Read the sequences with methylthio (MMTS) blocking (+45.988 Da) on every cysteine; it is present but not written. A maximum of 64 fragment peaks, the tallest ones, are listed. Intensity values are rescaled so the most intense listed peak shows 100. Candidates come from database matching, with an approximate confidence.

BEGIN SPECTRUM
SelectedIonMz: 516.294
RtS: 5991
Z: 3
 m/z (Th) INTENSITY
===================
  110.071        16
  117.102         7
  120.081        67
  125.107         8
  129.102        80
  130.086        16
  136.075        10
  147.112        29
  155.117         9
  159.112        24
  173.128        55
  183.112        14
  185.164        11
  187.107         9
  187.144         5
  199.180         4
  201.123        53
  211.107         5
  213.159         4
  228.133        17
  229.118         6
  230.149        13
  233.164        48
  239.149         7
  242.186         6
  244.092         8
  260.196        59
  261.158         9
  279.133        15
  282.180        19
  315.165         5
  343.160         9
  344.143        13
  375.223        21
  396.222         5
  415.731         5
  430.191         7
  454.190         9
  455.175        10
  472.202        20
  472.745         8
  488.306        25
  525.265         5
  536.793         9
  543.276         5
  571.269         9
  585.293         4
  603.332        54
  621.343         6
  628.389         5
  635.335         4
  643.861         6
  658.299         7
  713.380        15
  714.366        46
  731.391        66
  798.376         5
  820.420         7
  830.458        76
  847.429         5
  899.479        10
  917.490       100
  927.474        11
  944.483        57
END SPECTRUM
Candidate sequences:
#1 FILTKPGLQAMAEK | 0.90
Molecular formula: C71H119N17O19S | Intensity explained: 26% | Backbone bonds with an ion: 5 of 13 | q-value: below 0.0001 | Source protein: Casein kinase II subunit beta (CKB1, P43639) | Residues: 134-147 | Taxon: Saccharomyces cerevisiae | Measured neutral mass: 1545.860 Da | Stretches of unproven order: F1-I2, L3-T4, G7-E13
Ions assigned:
* 147.112 = y1
* 847.429 = y8
* 944.483 = y9
* 472.745 = y9(2+)
* 536.793 = y10(2+)
* 643.861 = y12(2+)
* 261.158 = b2
* 129.102 = y1-H2O
* 130.086 = y1-NH3
* 233.164 = a2
* 396.222 = internal PGLQ
* 120.081 = F immonium

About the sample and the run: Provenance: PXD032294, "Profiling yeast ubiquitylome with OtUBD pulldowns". The sample material stems from Saccharomyces cerevisiae. Conditions of this sample: material: whole cell lysate, affinity pulldown eluate; medium: YPD; time: mid-exponential phase. The sample was digested using trypsin. Acquisition instrument: Q Exactive.